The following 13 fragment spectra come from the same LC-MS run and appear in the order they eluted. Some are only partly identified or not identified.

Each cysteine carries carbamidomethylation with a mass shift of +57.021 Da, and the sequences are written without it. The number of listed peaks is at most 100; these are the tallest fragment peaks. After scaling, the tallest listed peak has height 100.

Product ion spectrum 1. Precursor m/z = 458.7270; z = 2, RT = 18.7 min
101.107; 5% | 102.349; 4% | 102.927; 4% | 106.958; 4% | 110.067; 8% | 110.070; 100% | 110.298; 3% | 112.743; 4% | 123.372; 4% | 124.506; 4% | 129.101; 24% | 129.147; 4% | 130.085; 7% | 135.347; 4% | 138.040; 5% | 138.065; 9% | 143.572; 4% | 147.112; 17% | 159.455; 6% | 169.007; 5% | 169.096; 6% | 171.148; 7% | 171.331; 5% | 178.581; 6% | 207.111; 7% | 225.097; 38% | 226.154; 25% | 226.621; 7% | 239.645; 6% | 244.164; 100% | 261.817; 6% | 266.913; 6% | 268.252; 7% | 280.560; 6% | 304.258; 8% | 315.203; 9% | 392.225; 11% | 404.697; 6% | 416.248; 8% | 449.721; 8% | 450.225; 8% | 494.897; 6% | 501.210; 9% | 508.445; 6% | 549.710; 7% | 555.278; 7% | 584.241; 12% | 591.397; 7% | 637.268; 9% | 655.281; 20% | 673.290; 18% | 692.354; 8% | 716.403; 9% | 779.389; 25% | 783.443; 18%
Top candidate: HSFETAPK
Confidence: 99%
Other possibilities: nothing close
Interpreted peaks: imm H (110.07), y2 (244.16), b2 (225.10), y7 (779.39), y2-H2O (226.15), y1-H2O (129.10), b6-H2O (655.28), b6 (673.29), y1 (147.11), b5-H2O (584.24), y3 (315.20), b4 (501.21), y4 (416.25), prec-H2O 2+ 13C (450.23), y6 (692.35), prec-H2O 2+ (449.72), y1-NH3 (130.09), internal AP (169.10), imm K (101.11)

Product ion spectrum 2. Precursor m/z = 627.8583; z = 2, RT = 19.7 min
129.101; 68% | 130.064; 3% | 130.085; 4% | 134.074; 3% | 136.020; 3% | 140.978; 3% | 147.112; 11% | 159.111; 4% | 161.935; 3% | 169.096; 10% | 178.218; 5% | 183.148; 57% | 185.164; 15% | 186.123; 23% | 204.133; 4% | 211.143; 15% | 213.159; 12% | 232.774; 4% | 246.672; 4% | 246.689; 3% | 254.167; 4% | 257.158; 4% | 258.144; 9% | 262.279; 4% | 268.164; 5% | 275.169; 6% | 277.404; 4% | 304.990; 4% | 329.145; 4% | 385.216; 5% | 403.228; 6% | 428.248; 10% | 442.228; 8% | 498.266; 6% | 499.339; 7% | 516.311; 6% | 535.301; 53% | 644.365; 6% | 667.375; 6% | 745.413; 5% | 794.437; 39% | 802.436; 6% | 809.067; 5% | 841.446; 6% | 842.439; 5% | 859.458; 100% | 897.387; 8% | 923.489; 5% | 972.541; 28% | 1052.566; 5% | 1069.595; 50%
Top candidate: GKPIGGTQLQQK
Confidence: 99%
Other possibilities: nothing close
Interpreted peaks: y8 (859.46), y1-H2O (129.10), internal PI-CO (183.15), y10 2+ (535.30), y10 (1069.60), y9 (972.54), b2 (186.12), internal PI (211.14), y1 (147.11), b2-NH3 (169.10), y2-NH3 (258.14), y8-H2O (841.45), y7 (802.44), y3 (403.23), y5 (644.37), y4 (516.31), y2 (275.17), internal QLQQ (498.27), y6 (745.41), y8-NH3 (842.44), internal PIG (268.16), y3-H2O (385.22), y10-NH3 (1052.57), y1-NH3 (130.09), y2-H2O (257.16)

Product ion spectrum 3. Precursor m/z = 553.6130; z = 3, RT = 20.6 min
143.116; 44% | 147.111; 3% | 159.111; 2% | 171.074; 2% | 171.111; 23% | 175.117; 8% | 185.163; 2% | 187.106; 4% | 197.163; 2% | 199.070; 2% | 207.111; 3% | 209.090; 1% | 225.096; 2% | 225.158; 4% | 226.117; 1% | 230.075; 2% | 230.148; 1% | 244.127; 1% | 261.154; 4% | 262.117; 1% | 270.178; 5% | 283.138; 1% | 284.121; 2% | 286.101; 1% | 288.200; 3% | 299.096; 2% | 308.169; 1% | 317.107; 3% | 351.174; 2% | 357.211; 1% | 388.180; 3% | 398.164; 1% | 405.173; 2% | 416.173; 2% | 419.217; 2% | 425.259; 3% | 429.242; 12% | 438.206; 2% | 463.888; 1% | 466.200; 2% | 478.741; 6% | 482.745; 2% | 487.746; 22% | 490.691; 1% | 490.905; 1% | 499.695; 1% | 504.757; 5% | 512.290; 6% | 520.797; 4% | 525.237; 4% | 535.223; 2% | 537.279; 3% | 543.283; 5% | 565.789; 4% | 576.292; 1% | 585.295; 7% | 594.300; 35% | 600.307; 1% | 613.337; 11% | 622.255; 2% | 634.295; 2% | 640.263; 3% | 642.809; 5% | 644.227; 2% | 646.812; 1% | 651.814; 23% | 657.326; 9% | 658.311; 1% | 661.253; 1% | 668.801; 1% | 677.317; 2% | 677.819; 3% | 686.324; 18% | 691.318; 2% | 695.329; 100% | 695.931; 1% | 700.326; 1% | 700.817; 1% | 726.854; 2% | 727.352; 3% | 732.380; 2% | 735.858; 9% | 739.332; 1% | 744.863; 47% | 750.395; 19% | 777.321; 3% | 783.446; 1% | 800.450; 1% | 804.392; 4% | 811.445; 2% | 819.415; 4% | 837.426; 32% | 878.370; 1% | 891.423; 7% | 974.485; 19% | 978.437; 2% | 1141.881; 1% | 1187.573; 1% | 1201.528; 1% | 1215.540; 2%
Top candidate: GLVSDGGVHSHTSHLR
Confidence: 99%
Other possibilities: nothing close
Interpreted peaks: y13 2+ (695.33), y14 2+ (744.86), a2 (143.12), y11 2+ (594.30), y7 (837.43), y12 2+ (651.81), b2 (171.11), y8 2+ (487.75), y6 (750.40), y8 (974.49), b14 2+ (686.32), y5 (613.34), y14-H2O 2+ (735.86), y1 (175.12), y11-H2O 2+ (585.30), b10-H2O (891.42), y4 (512.29), y8-H2O 2+ (478.74), b3 (270.18), y12-H2O 2+ (642.81), y10 2+ (565.79), internal VS (187.11), b9-H2O (804.39), y7-H2O (819.42), y9 2+ (537.28), internal SDGG (317.11), y3 (425.26), y2 (288.20), b14-H2O 2+ 13C (677.82), internal VS-CO (159.11), internal HS (225.10), b14-H2O 2+ (677.32), internal GGVH (351.17), internal DGG (230.08), y7 2+ (419.22), y6-H2O (732.38), b4 (357.21), y13 3+ (463.89)

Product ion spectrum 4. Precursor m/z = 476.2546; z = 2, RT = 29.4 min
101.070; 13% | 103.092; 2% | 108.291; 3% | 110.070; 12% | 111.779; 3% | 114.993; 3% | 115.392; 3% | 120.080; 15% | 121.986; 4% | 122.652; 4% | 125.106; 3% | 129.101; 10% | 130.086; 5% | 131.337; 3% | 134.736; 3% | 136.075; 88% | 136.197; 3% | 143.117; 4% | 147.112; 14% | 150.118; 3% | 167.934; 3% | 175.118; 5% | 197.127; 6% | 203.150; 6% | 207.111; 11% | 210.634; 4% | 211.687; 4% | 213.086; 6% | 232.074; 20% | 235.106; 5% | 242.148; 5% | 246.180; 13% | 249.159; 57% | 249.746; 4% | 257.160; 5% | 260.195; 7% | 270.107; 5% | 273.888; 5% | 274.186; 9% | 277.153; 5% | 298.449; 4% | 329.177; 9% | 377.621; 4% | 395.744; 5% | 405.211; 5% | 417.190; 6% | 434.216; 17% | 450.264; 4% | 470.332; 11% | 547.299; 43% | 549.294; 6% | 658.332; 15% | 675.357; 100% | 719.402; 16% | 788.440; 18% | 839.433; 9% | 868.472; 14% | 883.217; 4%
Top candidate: YLQLCAR(me2)
Confidence: 85%
Other possibilities: nothing close
Interpreted peaks: y5 (675.36), imm Y (136.08), a2 (249.16), y4 (547.30), internal CA (232.07), y6 (788.44), y3 (434.22), y5-NH3 (658.33), imm Q (101.07), y2 (274.19), y3-NH3 (417.19), y1 (203.15), y2-NH3 (257.16), b3 (405.21), b2 (277.15), internal LQ (242.15)

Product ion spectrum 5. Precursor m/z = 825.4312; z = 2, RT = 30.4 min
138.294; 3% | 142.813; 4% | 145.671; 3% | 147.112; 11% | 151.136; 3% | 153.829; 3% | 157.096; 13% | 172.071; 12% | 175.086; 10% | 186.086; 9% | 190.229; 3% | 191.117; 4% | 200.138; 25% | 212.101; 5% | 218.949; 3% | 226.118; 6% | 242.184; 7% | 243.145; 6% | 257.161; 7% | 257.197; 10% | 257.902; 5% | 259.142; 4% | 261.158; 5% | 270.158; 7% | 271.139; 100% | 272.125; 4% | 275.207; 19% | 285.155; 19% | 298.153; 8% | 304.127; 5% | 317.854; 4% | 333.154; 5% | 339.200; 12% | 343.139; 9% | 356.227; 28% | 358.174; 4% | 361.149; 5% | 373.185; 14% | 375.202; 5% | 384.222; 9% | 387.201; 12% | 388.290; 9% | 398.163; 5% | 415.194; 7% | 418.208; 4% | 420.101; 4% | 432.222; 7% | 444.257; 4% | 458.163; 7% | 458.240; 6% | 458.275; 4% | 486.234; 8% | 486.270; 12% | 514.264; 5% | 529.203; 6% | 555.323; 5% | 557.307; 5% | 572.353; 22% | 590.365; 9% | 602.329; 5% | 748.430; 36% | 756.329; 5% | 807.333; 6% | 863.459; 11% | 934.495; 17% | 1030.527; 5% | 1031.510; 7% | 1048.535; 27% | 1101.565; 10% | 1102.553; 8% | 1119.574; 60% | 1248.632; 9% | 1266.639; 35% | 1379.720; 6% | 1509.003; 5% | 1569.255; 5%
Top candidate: VGNLFANADGTW(ox)IKK
Confidence: 90%
Other possibilities: nothing close
Interpreted peaks: b3 (271.14), y10 (1119.57), y6 (748.43), y11 (1266.64), a4 (356.23), y9 (1048.54), y4-H2O (572.35), y2 (275.21), internal GNL (285.16), y8 (934.50), b2 (157.10), internal GN (172.07), y7 (863.46), y1 (147.11), y2-H2O (257.20), y10-H2O (1101.57), b4 (384.22), internal AN (186.09), y11-H2O (1248.63), internal GTW(ox)-H2O (343.14), y3 (388.29), y4 (590.37), y10-NH3 (1102.55), internal IK (242.18), internal GNLF (432.22), y9-NH3 (1031.51), a3 (243.15), y12 (1379.72), internal GTW(ox) (361.15), b6 (602.33), internal NLF (375.20), internal LF (261.16), internal TW(ox) (304.13), internal FAN (333.15), b5-NH3 (514.26), y9-H2O (1030.53), internal W(ox)IK (444.26)

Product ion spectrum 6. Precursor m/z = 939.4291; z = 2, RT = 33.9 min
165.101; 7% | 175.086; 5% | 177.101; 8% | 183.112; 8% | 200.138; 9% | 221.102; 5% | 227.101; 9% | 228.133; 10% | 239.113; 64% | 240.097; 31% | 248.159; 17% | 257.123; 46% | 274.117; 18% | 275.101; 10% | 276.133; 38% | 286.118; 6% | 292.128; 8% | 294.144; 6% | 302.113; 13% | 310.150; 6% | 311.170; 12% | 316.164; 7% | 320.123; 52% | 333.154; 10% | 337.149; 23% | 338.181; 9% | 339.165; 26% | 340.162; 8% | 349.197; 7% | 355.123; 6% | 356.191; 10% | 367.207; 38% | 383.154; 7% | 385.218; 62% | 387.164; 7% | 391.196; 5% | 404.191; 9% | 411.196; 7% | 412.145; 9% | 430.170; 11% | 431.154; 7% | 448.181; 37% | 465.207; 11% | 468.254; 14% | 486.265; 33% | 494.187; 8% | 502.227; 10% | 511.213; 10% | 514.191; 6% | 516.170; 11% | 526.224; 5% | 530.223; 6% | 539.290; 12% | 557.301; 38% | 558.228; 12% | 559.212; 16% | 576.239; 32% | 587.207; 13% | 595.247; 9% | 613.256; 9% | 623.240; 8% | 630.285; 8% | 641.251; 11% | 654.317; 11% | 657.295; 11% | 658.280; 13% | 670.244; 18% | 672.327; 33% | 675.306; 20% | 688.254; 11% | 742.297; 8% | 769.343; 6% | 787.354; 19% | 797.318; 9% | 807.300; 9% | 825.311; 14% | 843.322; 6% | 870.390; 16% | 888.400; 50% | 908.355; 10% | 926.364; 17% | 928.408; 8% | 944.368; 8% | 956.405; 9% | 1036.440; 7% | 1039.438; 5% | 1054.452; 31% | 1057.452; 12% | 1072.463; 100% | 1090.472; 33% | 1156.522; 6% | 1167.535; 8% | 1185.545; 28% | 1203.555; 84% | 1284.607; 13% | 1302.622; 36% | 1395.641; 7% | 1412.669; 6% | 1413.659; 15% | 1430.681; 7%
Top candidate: DGFQQVIW(ox)TDDATHTK
Confidence: 90%
Other possibilities: nothing close
Interpreted peaks: y9-H2O (1072.46), y10 (1203.56), internal TH (239.11), y3 (385.22), b3 (320.12), y8 (888.40), internal QQ (257.12), internal FQ (276.13), y5 (557.30), y3-H2O (367.21), b4 (448.18), y11 (1302.62), y9 (1090.47), y4 (486.27), y6 (672.33), b5 (576.24), y10-H2O (1185.55), b6 (675.31), y7 (787.35), y2 (248.16), b5-NH3 (559.21), y8-H2O (870.39), y12-NH3 (1413.66), y4-H2O (468.25), y11-H2O (1284.61), b3-H2O (302.11), b6-NH3 (658.28), y5-H2O (539.29), b5-H2O (558.23), b4-H2O (430.17), b6-H2O (657.30), y6-H2O (654.32), internal QQV (356.19), internal QV (228.13), internal GFQ (333.15), internal QV-CO (200.14), internal FQQ (404.19), a3 (292.13), internal THT (340.16), internal IW(ox) (316.16), b4-NH3 (431.15), internal ATHT (411.20), y12 (1430.68), y7-H2O (769.34), y12-H2O (1412.67), internal ATH (310.15), internal TH-H2O (221.10)

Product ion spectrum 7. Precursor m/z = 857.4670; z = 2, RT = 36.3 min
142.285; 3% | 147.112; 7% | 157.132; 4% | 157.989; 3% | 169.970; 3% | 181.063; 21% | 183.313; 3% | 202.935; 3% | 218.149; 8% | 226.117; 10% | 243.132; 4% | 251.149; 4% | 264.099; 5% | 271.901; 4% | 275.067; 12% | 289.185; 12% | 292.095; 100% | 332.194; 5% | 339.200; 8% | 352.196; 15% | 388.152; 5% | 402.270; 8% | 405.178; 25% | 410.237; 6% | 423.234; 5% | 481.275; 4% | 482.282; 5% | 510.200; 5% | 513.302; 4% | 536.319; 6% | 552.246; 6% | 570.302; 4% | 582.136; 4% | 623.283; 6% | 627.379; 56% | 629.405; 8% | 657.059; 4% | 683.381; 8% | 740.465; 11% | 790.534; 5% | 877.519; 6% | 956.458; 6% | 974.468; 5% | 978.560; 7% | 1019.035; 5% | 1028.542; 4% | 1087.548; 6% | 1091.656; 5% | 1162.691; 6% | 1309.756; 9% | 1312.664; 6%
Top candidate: M(diox)QIFAITHLPQIAAK
Confidence: 90%
Other possibilities: nothing close
Interpreted peaks: b2 (292.10), y6 (627.38), b3 (405.18), internal ITH (352.20), b2-NH3 (275.07), y3 (289.19), y7 (740.47), internal PQ (226.12), y12 (1309.76), internal LPQ (339.20), y2 (218.15), y4 (402.27), y1 (147.11), y9 (978.56), internal PQIA (410.24), b11 (1312.66), b5 (623.28), y11 (1162.69), b8-H2O (956.46), b9 (1087.55), y8 (877.52), b4 (552.25), b8 (974.47), a2 (264.10), y10 (1091.66), b3-NH3 (388.15), internal AITH (423.23), internal IFA (332.19), internal HL (251.15), y9-NH3 2+ (481.28), y5-NH3 (513.30)

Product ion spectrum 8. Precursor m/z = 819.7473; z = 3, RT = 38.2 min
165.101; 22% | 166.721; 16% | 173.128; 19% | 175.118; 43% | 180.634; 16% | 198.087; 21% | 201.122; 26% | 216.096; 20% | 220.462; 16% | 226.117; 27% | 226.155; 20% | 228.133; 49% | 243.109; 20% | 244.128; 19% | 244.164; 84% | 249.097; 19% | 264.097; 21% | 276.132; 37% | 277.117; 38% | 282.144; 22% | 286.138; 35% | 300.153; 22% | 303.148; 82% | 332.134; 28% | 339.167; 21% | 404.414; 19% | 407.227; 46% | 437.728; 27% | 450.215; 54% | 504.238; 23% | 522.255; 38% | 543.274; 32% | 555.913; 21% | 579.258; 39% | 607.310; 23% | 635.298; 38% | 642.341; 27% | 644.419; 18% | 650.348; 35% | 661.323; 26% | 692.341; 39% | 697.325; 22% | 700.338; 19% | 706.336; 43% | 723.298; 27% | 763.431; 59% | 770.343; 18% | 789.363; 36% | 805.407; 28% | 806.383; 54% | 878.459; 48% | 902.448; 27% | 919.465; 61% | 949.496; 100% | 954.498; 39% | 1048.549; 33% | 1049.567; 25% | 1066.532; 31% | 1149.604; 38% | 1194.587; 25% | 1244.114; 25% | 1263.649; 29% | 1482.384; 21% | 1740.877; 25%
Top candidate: (carb)-MKFELNLFQNTVADLKDYPK
Confidence: 90%
Other possibilities: nothing close
Interpreted peaks: y8 (949.50), y2 (244.16), b2 (303.15), b7 (919.47), y6 (763.43), b3 (450.22), b6 (806.38), internal LN (228.13), y7 (878.46), y3 (407.23), b4 (579.26), b5 (692.34), internal FE (277.12), y10 (1149.60), y4 (522.26), internal FQ (276.13), b6-NH3 (789.36), y5 (650.35), internal VAD (286.14), b8 (1066.53), y11 (1263.65), b7-NH3 (902.45), internal TV (201.12), b9 (1194.59), y4-H2O (504.24), internal ADL (300.15), internal NT-H2O (198.09), internal NT (216.10), internal QN (243.11), y2-H2O (226.16), internal KD (244.13), internal TV-CO (173.13)

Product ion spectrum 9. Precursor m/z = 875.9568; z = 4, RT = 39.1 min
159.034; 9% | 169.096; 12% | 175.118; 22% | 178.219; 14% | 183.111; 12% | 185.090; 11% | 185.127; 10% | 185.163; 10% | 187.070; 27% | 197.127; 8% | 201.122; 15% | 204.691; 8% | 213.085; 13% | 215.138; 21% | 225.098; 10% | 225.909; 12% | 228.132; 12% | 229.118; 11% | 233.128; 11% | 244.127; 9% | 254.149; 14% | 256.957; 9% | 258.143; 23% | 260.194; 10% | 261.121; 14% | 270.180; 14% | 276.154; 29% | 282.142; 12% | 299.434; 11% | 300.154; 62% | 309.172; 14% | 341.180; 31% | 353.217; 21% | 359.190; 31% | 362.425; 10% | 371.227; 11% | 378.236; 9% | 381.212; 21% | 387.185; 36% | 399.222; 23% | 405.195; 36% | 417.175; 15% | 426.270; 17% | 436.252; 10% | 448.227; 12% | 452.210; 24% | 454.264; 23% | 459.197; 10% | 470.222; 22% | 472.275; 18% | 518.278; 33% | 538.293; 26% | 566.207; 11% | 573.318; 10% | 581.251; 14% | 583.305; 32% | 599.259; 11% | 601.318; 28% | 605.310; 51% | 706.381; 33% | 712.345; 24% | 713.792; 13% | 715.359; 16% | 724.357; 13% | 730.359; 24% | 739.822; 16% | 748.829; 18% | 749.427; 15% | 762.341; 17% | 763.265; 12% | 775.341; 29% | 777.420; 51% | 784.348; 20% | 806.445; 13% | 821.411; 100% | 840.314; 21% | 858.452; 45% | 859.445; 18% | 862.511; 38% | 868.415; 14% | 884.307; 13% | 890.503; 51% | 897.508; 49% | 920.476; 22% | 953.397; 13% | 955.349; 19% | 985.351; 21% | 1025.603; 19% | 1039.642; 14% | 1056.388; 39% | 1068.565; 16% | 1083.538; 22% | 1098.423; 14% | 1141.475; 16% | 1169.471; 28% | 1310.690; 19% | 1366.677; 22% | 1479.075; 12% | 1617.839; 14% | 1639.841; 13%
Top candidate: RYTITAALPYTN(deam)GPIHIGHLAGVYVPADIYSR
Confidence: 90%
Other possibilities: nothing close
Interpreted peaks: y7 (821.41), internal ADI (300.15), b7 (777.42), b8 (890.50), a8 (862.51), b6 (706.38), y4 (538.29), y1 (175.12), y8 (920.48), y9 (1083.54), b12 (1366.68), internal AALP (353.22), a7 (749.43), y15 (1617.84), b5-H2O 2+ (309.17), y6 (724.36), internal AGV (228.13), internal TAA (244.13)

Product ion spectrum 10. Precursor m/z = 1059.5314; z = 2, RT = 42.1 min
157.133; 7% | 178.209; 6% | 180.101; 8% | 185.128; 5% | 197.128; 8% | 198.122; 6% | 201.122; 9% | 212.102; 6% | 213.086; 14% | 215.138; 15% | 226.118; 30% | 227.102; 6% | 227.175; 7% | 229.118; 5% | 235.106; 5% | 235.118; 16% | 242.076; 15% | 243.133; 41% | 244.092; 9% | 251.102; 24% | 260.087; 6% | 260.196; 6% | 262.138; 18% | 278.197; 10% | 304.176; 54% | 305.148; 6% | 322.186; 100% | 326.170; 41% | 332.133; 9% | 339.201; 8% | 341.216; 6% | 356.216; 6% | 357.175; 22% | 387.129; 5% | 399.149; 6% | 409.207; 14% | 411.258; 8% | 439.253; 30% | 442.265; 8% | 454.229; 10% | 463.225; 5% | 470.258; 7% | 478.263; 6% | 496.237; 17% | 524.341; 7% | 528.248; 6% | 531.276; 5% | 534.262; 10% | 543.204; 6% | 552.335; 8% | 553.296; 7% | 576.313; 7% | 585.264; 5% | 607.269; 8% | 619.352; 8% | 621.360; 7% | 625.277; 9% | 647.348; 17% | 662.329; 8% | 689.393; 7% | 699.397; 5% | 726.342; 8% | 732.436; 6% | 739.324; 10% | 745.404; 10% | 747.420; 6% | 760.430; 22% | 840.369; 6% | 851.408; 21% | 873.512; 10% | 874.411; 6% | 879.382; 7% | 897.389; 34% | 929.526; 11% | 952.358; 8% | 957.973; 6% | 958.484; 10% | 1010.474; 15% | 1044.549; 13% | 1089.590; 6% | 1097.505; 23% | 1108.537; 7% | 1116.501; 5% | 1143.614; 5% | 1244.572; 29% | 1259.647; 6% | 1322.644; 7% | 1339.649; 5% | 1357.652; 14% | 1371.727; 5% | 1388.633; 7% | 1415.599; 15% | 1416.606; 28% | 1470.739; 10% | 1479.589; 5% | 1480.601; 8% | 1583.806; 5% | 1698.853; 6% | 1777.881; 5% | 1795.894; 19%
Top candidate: ALHPDLLIFSLGTNESFDK via the M+1 peak
Confidence: 90%
Other possibilities: nothing close
Interpreted peaks: b3 (322.19), b3-H2O (304.18), internal PDL (326.17), y8 (897.39), internal PDLL (439.25), y11 (1244.57), y10 (1097.51), b7 (760.43), y16 (1795.89), y2 (262.14), b6 (647.35), y4 (496.24), internal HP (235.12), y9 (1010.47), internal PD (213.09), y3 (409.21), y12 (1357.65), b8 (873.51), y6 (739.32), b5 (534.26), y13 (1470.74), internal NE (244.09), y5 (625.28), internal SL (201.12), y5-H2O (607.27), internal PDLLI (552.34), a6 (619.35), y8-H2O (879.38), a2 (157.13), internal LL (227.18), a7 (732.44), y15 (1698.85), y17-H2O 2+ (957.97), y7 (840.37), internal FS (235.11), y16-H2O (1777.88), internal LHPD (463.23), b2 (185.13), y12-H2O (1339.65), internal DL (229.12)

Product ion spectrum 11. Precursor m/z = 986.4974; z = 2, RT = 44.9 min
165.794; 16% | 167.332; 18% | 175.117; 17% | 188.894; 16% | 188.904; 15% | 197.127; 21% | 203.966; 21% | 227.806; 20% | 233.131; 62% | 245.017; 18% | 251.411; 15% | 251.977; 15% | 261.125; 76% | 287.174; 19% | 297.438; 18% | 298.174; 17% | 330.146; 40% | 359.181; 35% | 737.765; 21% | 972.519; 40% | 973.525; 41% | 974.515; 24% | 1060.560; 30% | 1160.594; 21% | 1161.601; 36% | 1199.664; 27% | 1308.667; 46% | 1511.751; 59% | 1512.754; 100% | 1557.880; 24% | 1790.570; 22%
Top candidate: M(ox)LSIGFFTSPSQAVIW(ox)R
Confidence: 35%
Other possibilities: nothing close
Interpreted peaks: y13 13C (1512.75), b2 (261.13), a2 (233.13), y13 (1511.75), y8 13C (973.53), b3-H2O (330.15), y8 (972.52), y2-H2O (359.18), b2-CH4SO (197.13), y10 (1160.59), y1 (175.12)

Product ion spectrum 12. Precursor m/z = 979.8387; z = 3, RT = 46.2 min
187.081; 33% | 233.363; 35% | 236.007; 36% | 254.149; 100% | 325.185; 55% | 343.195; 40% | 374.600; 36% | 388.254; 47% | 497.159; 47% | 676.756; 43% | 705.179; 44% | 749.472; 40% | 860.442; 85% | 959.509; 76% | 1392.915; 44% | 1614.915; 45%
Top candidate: GTIALGDFIAEATKN(deam)GAFSLVGGGDSVAAVK
Confidence: 60%
Other possibilities: nothing close
Interpreted peaks: b3-H2O (254.15), y10 (860.44), b10 (959.51), b4-H2O (325.19), y4 (388.25), b4 (343.20)

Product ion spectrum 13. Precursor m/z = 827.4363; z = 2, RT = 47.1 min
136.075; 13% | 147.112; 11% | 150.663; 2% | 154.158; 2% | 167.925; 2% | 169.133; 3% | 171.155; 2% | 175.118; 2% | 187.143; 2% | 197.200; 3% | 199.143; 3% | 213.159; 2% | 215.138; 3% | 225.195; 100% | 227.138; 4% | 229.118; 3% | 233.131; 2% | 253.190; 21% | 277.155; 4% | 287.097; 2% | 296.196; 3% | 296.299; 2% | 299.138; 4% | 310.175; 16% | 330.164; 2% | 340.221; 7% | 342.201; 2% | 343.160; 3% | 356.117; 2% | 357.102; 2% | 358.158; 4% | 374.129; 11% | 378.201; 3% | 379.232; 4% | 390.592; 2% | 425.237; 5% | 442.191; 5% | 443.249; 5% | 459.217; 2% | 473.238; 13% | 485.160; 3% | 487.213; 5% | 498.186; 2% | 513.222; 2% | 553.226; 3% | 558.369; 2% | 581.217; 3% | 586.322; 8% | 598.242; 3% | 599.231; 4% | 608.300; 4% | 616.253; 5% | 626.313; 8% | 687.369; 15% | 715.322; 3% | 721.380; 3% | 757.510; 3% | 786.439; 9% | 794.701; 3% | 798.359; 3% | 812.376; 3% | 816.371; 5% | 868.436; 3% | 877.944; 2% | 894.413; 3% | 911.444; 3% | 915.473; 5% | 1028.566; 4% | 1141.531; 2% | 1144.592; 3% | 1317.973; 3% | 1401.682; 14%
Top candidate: (+26)-LLSGNDLEVTLYYK
Confidence: 85%
Other possibilities: nothing close
Interpreted peaks: a2 (225.20), b2 (253.19), y2 (310.18), y5 (687.37), y12 (1401.68), y3 (473.24), imm Y (136.08), y1 (147.11), internal SGND (374.13), y6 (786.44), y4 (586.32), b6 (626.31), b3 (340.22), internal LEVT (443.25), y7 (915.47), internal DLE (358.16), b6-H2O (608.30), y8 (1028.57), b4-H2O (379.23), internal LY (277.16), b7-H2O (721.38), b8 (868.44), internal DL (229.12), internal TL (215.14), internal TLY (378.20), internal NDL (343.16), internal GND (287.10), internal EVT (330.16), internal LEV (342.20), internal TL-CO (187.14)

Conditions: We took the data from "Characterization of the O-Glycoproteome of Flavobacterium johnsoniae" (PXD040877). The specimen is from Flavobacterium johnsoniae UW101. Sample conditions: strain: UW101; material: soluble fraction; extract: SDS-PAGE gel bands, trypsin digest. Digestion: trypsin. Tandem mass spectra were obtained on Orbitrap Fusion Lumos.